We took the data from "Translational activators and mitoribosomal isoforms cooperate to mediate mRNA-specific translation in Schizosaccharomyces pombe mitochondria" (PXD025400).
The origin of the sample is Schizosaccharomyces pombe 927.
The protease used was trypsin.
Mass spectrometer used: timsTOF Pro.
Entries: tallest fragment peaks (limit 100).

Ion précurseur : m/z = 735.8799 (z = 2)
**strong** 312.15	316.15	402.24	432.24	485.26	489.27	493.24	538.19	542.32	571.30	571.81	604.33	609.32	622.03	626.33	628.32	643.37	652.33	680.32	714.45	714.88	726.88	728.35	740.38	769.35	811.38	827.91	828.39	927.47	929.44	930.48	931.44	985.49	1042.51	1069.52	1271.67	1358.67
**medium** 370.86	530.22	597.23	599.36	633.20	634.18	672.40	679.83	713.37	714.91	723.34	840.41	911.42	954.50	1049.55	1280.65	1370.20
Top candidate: LSEVLTDSHSQVR - 0.99
Theoretical neutral mass: 1469.7474 Da; Mass error: -1.5 ppm; Intensity explained: 44%
Fragment matches:
402.24 → y3 +QVR
489.27 → y4 +S
626.33 → y5 +H
713.37 → y6 +S
828.39 → y7 +D
929.44 → y8 +T
1042.51 → y9 +L
571.30 → y10^2 +V
542.32 → b5
643.37 → b6 +T
1069.52 → b10
609.32 → y5-NH3
811.38 → y7-NH3
911.42 → y8-H2O
312.15 → b3-H2O
740.38 → b7-H2O
726.88 → parent-H2O^2
316.15 → internal SEV